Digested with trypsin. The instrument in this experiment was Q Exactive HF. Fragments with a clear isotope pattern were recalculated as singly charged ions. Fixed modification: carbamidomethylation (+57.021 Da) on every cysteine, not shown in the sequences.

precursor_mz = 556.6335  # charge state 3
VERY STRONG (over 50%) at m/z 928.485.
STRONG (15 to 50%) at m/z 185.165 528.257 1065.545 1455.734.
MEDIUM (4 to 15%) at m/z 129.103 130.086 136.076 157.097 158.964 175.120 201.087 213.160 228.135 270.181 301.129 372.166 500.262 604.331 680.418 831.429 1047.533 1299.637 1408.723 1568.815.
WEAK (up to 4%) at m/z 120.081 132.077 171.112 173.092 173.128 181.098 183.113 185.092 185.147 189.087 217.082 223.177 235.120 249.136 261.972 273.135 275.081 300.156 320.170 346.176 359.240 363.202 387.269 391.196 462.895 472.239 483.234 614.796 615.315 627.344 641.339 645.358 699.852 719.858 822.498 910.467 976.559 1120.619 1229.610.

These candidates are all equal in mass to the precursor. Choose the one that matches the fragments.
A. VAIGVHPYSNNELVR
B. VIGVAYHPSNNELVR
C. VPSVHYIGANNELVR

The answer is B.

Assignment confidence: 99%
Assignments:
129.103 → internal GV-CO
136.076 → immonium Y
157.097 → internal GV
171.112 → internal IG
175.120 → y1
185.092 → internal PS
185.165 → a2
213.160 → b2
228.135 → internal GVA
235.120 → internal HP
270.181 → b3
273.135 → internal YH-CO
301.129 → internal YH
372.166 → internal AYH
387.269 → y3
391.196 → internal GVAY
614.796 → y10²⁺
699.852 → y12²⁺
719.858 → y13-NH3²⁺
831.429 → y7
910.467 → y8-H2O
928.485 → y8
1047.533 → y9-H2O
1065.545 → y9
1299.637 → y11
1455.734 → y13
1568.815 → y14